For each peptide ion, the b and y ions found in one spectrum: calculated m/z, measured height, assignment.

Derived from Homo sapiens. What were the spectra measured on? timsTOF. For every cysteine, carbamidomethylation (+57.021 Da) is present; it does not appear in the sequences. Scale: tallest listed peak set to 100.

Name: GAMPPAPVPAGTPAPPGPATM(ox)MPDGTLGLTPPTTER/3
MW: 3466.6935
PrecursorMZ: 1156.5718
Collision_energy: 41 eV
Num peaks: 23
525.249 41 b6
603.310 59 y5
700.362 99 y6
721.370 93 b8
727.878 52 y14^2
793.398 41 y15^2
801.410 100 y7
889.460 58 b10
914.494 57 y8
917.440 36 y17^2
946.482 8 b11
971.516 31 y9
1001.485 22 y19^2
1047.529 31 b12
1084.600 39 y10
1127.048 69 y22^2
1211.093 52 y24^2
1215.619 39 b14
1325.646 16 y27^2
1374.173 11 y28^2
1454.749 22 y14
1466.746 24 b17
1472.233 44 y30^2

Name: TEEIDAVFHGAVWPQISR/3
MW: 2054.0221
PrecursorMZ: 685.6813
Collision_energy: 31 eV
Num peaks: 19
231.098 64 b2
360.140 59 b3
473.224 56 b4
575.809 53 y10^2
588.251 7 b5
600.346 62 y5
698.878 59 y12^2
728.349 20 b13^2
734.396 64 y13^2
786.426 18 y6
791.910 70 y14^2
848.452 100 y15^2
885.494 16 y7
912.973 85 y16^2
956.531 89 y8
977.495 59 y17^2
1013.553 20 y9
1150.612 47 y10
1170.543 50 b11

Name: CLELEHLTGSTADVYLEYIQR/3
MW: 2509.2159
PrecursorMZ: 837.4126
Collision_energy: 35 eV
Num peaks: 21
274.122 50 b2
303.178 37 y2
416.262 60 y3
570.771 54 b10^2
579.325 31 y4
645.291 33 b5
708.367 76 y5
714.327 100 b13^2
763.861 19 b14^2
821.452 63 y6
845.393 37 b15^2
895.434 38 b7
901.935 43 b16^2
933.473 15 y16^2
966.456 70 b17^2
984.515 24 y7
996.482 38 b8
1083.583 28 y8
1119.058 63 y19^2
1198.610 18 y9
1241.583 42 b11

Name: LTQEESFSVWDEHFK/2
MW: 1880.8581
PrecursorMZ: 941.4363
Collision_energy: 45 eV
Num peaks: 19
294.181 39 y2
343.198 16 b3
431.240 37 y3
472.240 66 b4
560.283 67 y4
601.283 56 b5
675.310 61 y5
688.315 100 b6
835.383 55 b7
861.389 37 y6
922.415 37 b8
960.457 32 y7
1021.484 57 b9
1047.489 33 y8
1194.558 26 y9
1281.590 65 y10
1410.632 30 y11
1539.675 16 y12
1588.691 26 b13

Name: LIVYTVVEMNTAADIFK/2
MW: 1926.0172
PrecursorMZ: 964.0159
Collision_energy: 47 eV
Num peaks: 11
326.244 84 b3
522.292 76 y4
590.355 54 b5
593.329 53 y5
689.423 63 b6
788.492 10 b7
879.457 46 y8
1010.498 64 y9
1139.540 30 y10
1238.609 39 y11
1337.677 100 y12

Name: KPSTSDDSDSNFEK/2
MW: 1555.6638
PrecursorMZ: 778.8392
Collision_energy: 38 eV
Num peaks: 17
226.155 59 b2
276.155 43 y2
313.187 47 b3
423.224 44 y3
501.267 26 b5
537.267 91 y4
616.294 55 b6
624.299 100 y5
731.321 56 b7
826.358 40 y7
941.385 89 y8
1020.412 29 b10
1134.455 67 b11
1143.444 33 y10
1244.491 36 y11
1281.523 25 b12
1428.576 18 y13

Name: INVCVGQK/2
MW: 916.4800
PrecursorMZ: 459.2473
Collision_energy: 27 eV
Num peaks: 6
228.134 100 b2
332.193 83 y3
431.261 74 y4
591.292 61 y5
690.360 67 y6
804.403 85 y7

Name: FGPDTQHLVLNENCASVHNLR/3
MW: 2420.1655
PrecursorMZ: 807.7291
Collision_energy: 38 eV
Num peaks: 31
392.175 55 b7^2
398.725 6 y7^2
402.246 51 y3
478.740 39 y8^2
498.251 74 b9^2
539.305 52 y4
554.793 28 b10^2
600.283 66 y10^2
611.814 47 b11^2
638.373 6 y5
646.283 6 b6
657.304 45 y11^2
676.336 90 b12^2
713.846 100 y12^2
725.405 77 y6
733.357 39 b13^2
763.381 41 y13^2
783.342 19 b7
796.442 30 y7
813.372 69 b14^2
819.923 46 y14^2
888.452 41 y15^2
896.426 48 b8
952.481 37 y16^2
956.473 40 y8
995.495 60 b9
1067.492 52 b19^2
1070.516 31 y9
1108.579 28 b10
1109.045 43 y19^2
1137.556 69 y20^2

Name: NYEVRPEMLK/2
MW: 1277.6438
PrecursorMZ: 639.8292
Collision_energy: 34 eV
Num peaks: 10
260.197 100 y2
520.280 55 y4
617.333 28 y5
662.326 60 b5
773.434 78 y6
872.502 59 y7
888.421 38 b7
1001.545 59 y8
1019.461 39 b8
1132.546 56 b9

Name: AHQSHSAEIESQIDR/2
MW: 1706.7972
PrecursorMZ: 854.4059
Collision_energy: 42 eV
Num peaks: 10
337.162 70 b3
424.194 40 b4
561.253 50 b5
747.363 62 y6
848.365 100 b8
1060.527 10 y9
1147.559 51 y10
1284.618 44 y11
1371.650 19 y12
1499.708 49 y13

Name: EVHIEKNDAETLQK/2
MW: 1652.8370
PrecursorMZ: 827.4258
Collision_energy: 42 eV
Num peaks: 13
366.177 100 b3
388.255 23 y3
479.261 7 b4
489.303 61 y4
608.304 8 b5
689.383 65 y6
804.410 16 y7
850.442 44 b7
918.453 61 y8
965.469 27 b8
1046.548 35 y9
1175.590 59 y10
1288.674 47 y11

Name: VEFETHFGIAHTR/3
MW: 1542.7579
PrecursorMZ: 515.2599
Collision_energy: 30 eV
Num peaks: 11
413.226 29 y3
469.751 40 y8^2
484.263 22 y4
520.275 73 y9^2
654.368 32 y6
658.331 30 y11^2
722.852 80 y12^2
743.336 25 b6
801.437 100 y7
938.495 51 y8
1039.543 35 y9

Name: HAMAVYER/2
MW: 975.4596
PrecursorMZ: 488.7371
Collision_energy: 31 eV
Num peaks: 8
209.103 26 b2
411.181 18 b4
467.225 23 y3
510.249 19 b5
566.293 25 y4
637.330 38 y5
768.371 100 y6
839.408 86 y7